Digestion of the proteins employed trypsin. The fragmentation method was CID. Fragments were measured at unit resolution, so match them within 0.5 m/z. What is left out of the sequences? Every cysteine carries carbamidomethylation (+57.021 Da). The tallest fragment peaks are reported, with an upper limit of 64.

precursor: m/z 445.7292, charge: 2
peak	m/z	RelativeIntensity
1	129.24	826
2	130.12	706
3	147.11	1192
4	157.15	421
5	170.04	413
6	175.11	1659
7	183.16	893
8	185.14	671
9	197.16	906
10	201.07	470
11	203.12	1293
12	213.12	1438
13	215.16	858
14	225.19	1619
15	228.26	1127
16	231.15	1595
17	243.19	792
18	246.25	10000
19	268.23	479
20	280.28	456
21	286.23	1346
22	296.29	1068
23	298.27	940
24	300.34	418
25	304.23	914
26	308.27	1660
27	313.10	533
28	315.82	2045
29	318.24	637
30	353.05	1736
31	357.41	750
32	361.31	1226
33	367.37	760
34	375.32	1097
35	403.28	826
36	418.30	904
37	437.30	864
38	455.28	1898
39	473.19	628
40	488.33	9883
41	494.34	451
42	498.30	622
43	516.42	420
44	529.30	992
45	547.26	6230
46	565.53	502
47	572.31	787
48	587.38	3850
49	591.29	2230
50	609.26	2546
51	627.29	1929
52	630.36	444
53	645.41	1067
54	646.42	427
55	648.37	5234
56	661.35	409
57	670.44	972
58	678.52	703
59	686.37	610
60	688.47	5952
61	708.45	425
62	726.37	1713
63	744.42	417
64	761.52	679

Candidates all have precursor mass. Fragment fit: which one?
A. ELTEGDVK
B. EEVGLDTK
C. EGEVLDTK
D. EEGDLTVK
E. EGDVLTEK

Which one? A, ELTEGDVK.

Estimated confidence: firm, 99%
Fragment assignments:
y1 147.11
y2 246.25
y3 361.31
y4 418.30
y5 547.26
y6 648.37
y7 761.52
b2 243.19
b4 473.19
b6 645.41
y1-18 129.24
y2-18 228.26
y5-18 529.30
y6-18 630.36
b2-18 225.19
b4-18 455.28
b6-18 627.29
b7-18 726.37
a2 215.16
b6 iso1 646.42